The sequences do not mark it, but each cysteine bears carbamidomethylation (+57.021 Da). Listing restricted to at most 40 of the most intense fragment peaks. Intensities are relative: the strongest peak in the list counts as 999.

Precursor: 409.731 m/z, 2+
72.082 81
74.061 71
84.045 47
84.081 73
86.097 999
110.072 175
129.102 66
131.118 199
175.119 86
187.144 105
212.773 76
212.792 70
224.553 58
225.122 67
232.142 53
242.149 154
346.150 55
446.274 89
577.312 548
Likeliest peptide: IQMLASR
Conf.: favoured
Marked peaks: 175.119 [y1] | 446.274 [y4] | 577.312 [y5] | 242.149 [b2] | 225.122 [b2-NH3] | 84.045 [imm. Q-NH3] | 86.097 [imm. L/I]

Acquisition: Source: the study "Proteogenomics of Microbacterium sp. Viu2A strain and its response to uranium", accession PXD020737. Sample: Microbacterium sp. Shotgun proteomics of the bacterium Microbacterium sp. Viu2A exposed to 10 µM uranyl nitrate versus an unexposed control. Cells were sampled 30 min, 4 h and 24 h after exposure, and proteins were identified against a database derived from the strain's complete genome. Proteins were subjected to digestion with trypsin. Acquisition was done on Q Exactive HF.